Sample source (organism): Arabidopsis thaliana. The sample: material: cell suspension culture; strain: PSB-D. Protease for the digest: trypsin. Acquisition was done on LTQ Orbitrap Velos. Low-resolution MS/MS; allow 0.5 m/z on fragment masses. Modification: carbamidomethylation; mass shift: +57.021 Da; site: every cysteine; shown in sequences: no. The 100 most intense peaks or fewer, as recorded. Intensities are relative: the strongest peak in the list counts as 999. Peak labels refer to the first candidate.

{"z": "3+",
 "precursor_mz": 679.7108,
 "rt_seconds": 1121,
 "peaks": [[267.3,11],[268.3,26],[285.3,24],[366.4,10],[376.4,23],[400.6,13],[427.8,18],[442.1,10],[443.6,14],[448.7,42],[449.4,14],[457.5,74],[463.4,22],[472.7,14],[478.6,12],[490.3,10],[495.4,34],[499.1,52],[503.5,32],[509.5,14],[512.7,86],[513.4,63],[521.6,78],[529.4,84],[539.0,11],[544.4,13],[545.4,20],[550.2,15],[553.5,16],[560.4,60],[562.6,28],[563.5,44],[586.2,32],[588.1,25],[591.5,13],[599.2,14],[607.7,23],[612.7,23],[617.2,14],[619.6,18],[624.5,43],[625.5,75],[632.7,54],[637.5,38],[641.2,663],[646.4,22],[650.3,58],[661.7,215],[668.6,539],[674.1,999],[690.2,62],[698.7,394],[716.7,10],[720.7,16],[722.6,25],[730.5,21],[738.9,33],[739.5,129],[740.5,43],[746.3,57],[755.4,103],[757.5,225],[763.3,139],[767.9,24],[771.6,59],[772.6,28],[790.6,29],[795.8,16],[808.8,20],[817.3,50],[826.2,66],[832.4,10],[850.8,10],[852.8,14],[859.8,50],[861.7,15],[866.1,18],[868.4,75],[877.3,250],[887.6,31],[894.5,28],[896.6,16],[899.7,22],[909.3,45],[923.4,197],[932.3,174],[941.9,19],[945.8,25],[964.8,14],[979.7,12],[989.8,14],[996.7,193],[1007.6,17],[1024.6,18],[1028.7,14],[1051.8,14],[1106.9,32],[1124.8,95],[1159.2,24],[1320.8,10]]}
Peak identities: 529.4 (y5), 771.6 (y7), 899.7 (y8), 996.7 (y9), 499.1 (y9^2), 1124.8 (y10), 641.2 (y11^2), 698.7 (y12^2), 763.3 (y13^2), 877.3 (y15^2), 285.3 (b2), 757.5 (b6), 755.4 (b12^2), 790.6 (b13^2), 826.2 (b14^2), 932.3 (b16^2), 268.3 (b2-NH3), 495.4 (b4-H2O), 624.5 (b5-H2O), 739.5 (b6-H2O), 512.7 (b8-H2O^2), 923.4 (b16-H2O^2), 674.1 (precursor-H2O^3), 772.6 (y7 isotope)
Best candidate: QRVEEDRKPQIEAAIVR
How sure: 0.99
Close rivals: -
Monoisotopic mass: 2036.1127 Da
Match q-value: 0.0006
Residues the ladder does not order: Q1-R2, V3-E4, I11-E12, I15-V16